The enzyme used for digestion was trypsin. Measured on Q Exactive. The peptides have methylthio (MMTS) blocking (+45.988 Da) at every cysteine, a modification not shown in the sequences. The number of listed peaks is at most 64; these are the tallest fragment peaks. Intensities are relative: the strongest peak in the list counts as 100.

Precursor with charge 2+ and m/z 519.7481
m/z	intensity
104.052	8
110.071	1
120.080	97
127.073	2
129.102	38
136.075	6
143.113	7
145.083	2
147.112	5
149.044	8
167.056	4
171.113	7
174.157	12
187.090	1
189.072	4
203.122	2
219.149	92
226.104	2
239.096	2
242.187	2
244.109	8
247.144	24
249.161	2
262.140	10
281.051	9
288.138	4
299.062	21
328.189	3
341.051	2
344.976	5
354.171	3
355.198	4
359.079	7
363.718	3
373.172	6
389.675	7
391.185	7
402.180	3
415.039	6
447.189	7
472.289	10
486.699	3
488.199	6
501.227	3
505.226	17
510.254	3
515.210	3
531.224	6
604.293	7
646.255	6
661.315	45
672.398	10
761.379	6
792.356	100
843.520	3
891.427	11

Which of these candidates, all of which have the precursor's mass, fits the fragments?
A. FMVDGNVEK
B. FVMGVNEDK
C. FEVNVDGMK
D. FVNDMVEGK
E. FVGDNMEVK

Result: B, FVMGVNEDK.

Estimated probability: 99%
Fragment ions:
ion	m/z
imm(M)	104.052
imm(F)	120.080
y1-H2O+	129.102
y1+	147.112
a2+	219.149
y4-H2O++	244.109
b2+	247.144
y2+	262.140
int(VMG)	288.138
y3-H2O+	373.172
y3+	391.185
int(MGVN)	402.180
y4-NH3+	488.199
y4+	505.226
y5+	604.293
y6+	661.315
y7+	792.356
y8+	891.427